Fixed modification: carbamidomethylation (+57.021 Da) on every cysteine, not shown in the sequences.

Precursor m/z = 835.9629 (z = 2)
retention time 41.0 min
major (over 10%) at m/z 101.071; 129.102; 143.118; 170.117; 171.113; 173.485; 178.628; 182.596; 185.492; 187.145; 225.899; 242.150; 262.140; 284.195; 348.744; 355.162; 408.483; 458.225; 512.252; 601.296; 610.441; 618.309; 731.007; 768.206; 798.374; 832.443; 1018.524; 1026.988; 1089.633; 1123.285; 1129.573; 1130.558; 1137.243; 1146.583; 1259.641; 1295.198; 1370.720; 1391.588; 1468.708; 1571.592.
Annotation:
- 262.140: y2 +DK
- 618.309: y5 +QDL
- 832.443: y6 +K(+86.04)
- 1018.524: y7 +W
- 1146.583: y8 +Q
- 171.113: b2 +GL
- 284.195: b3 +L
- 129.102: y1-18
- 143.118: a2
- 458.225: internal K(+86.04)QD
- 101.071: imm. Q
Top hit: GLLQLQWK(+86.04)QDLDK, probability 0.90
Mods: hydroxyisobutyrylation on K8; Mass error: +4.4 ppm; Explained intensity: 31%; Backbone bonds with an ion: 7 of 12; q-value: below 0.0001; Precursor neutral mass: 1669.911 Da; Order not shown by the fragments: G1-L2, Q4-L5, Q9-L11, D12-K13

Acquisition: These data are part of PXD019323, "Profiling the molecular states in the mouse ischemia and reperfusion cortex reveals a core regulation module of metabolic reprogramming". organism=Mus musculus. Protease: trypsin. Fragmentation was carried out by HCD, with Q Exactive Plus as the instrument.